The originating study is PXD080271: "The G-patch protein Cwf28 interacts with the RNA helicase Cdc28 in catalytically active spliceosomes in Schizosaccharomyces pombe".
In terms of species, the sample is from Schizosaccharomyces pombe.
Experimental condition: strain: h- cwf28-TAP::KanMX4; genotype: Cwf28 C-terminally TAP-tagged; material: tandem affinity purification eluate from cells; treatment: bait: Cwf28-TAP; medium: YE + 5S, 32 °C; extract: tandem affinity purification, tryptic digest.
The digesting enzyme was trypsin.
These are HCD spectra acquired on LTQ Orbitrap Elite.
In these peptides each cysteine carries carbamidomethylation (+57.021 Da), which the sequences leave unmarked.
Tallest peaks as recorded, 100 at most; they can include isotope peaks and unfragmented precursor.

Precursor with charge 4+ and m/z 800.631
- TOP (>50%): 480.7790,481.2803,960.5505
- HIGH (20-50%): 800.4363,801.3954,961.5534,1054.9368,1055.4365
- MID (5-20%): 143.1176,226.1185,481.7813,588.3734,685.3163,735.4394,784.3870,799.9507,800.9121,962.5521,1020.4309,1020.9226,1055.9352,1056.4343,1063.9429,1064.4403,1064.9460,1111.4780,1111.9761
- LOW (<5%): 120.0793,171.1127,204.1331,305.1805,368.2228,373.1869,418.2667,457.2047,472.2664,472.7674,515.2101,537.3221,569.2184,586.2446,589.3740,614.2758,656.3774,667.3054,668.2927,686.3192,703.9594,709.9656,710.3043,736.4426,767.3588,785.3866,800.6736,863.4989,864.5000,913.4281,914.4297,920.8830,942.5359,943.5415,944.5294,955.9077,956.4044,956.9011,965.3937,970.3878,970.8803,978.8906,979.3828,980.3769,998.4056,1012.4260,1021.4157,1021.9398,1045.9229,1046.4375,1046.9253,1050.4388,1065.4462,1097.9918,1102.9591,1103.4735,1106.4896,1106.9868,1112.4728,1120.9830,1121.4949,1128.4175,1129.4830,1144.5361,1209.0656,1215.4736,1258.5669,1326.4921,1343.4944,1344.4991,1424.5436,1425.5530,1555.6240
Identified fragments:
120.0793,imm F
143.1176,a2
171.1127,b2
204.1331,y2
226.1185,PQ internal
305.1805,y3
368.2228,y7^2
373.1869,PQF internal
418.2667,y4
457.2047,b5
472.2664,y9-NH3^2
472.7674,y9-NH3^2 M+1
480.7790,y9^2
481.2803,y9^2 M+1
481.7813,y9^2 M+2
537.3221,y10^2
569.2184,b6-NH3
586.2446,b6
588.3734,y6
589.3740,y6 M+1
656.3774,PQFGLL internal
667.3054,b7-H2O
668.2927,b7-NH3
685.3163,b7
686.3192,b7 M+1
735.4394,y7
736.4426,y7 M+1
767.3588,b8-NH3
784.3870,b8
785.3866,b8 M+1
863.4989,y8
864.5000,y8 M+1
913.4281,b9
914.4297,b9 M+1
942.5359,y9-H2O
955.9077,b18^2
956.4044,b18^2 M+1
956.9011,b18^2 M+2
960.5505,y9
961.5534,y9 M+1
962.5521,y9 M+2
1020.4309,b19^2
1054.9368,b20-H2O^2
1055.4365,b20-H2O^2 M+1
1055.9352,b20-H2O^2 M+2
1056.4343,b20-H2O^2 M+3
1063.9429,b20^2
1064.4403,b20^2 M+1
1064.9460,b20^2 M+2
1065.4462,b20^2 M+3
1111.4780,b11-H2O
1112.4728,b11-H2O M+1
1129.4830,b11
Interpretation: AVGNDEVVESEQQDSHDAESIPQFGLLTGK (confidence 99%)
Molecular formula: C135H211N37O53
Calculated mass: 3198.4953 Da
Share of listed intensity explained: 74%
Observed mass: 3198.495 Da
Order taken from the database: A1-V2, G3-D5, S10-E11, Q12-A18, G25-L26, G29-K30